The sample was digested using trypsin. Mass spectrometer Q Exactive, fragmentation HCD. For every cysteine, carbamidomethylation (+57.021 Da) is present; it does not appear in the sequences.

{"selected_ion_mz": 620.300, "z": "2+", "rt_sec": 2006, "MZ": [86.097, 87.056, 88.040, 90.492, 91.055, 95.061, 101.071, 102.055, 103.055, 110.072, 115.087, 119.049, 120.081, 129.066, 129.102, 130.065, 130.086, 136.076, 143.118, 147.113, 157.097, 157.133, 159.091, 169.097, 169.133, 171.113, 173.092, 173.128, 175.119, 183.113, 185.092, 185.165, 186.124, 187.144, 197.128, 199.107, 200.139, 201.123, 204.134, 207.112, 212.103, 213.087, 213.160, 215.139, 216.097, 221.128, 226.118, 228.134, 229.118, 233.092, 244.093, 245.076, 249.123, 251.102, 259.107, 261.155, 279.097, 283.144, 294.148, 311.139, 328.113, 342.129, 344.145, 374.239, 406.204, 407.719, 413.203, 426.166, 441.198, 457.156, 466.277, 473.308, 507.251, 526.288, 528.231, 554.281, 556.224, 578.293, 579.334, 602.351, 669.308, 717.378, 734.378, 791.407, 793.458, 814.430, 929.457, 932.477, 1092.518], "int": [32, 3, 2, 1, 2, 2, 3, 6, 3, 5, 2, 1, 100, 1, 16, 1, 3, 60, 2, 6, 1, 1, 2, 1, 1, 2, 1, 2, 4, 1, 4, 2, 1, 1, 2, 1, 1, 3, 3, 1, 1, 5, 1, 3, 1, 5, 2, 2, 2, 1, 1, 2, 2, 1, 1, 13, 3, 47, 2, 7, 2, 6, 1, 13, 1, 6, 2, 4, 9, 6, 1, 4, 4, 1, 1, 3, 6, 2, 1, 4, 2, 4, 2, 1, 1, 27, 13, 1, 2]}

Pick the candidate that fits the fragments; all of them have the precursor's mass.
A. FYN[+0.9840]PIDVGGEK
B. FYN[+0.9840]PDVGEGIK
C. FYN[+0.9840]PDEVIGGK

Pick C, FYN[+0.9840]PDEVIGGK.

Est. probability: 99%
Peak assignments: {"86.097": "imm. L/I", "88.040": "imm. D", "102.055": "imm. E", "120.081": "imm. F", "129.102": "y1-18", "130.086": "y1-17", "136.076": "imm. Y", "143.118": "int IG-28", "147.113": "y1", "171.113": "int IG", "185.092": "int N[+0.9840]P-28", "185.165": "int VI-28", "186.124": "y2-18", "201.123": "int EV-28", "204.134": "y2", "213.087": "int N[+0.9840]P", "213.160": "int VI", "228.134": "int IGG", "229.118": "int EV", "245.076": "int DE", "251.102": "int YN[+0.9840]-28", "261.155": "y3", "279.097": "int YN[+0.9840]", "283.144": "a2", "311.139": "b2", "328.113": "int N[+0.9840]PD", "342.129": "int PDE", "344.145": "int DEV", "374.239": "y4", "407.719": "y8^2", "426.166": "b3", "441.198": "int PDEV", "457.156": "int N[+0.9840]PDE", "473.308": "y5", "554.281": "int PDEVI", "602.351": "y6", "717.378": "y7", "814.430": "y8", "929.457": "y9", "1092.518": "y10"}